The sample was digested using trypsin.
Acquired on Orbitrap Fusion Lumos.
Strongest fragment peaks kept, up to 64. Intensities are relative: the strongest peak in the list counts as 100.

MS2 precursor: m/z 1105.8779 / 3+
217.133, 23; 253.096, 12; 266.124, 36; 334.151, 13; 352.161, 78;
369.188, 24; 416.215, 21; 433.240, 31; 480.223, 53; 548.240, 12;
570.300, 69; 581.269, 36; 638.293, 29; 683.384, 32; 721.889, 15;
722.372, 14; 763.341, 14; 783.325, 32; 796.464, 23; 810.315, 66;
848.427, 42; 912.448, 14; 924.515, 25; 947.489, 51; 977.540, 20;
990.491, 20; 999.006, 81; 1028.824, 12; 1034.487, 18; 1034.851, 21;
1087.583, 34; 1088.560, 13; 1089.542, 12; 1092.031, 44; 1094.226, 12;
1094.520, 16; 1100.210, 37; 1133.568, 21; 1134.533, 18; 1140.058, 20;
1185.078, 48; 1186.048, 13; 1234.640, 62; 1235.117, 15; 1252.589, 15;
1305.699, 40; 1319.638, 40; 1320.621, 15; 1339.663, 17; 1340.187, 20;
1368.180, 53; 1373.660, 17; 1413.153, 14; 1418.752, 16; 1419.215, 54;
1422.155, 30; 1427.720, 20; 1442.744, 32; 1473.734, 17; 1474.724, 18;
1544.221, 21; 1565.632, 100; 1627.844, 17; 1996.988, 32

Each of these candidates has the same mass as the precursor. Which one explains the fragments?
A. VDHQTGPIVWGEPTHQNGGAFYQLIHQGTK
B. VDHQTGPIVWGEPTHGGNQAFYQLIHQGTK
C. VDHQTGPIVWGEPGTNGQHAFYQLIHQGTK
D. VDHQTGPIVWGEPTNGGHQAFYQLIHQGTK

Option: C; peptide: VDHQTGPIVWGEPGTNGQHAFYQLIHQGTK. Matched b and y ions per candidate: 23 for A, 23 for B, 27 for C and 24 for D.

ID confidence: confident
Peaks accounted for:
y18++	999.006
b3	352.161
y5	570.300
y10	1234.640
y25++	1368.180
b4	480.223
b9	947.489
y21++	1185.078
y20++	1092.031
b8	848.427
b12	1319.638
y11	1305.699
precursor-NH3+++	1100.210
b5	581.269
internal HQ	266.124
y9	1087.583
y12	1442.744
y6	683.384
y18	1996.988
y4	433.240
b6	638.293
y8	924.515
y7	796.464
y4-NH3	416.215
b10	1133.568
y18-NH3++	990.491
b14 13C	1474.724
y14	1627.844
b25++	1373.660
b14	1473.734
y24++	1339.663
y12++	721.889
b3-H2O	334.151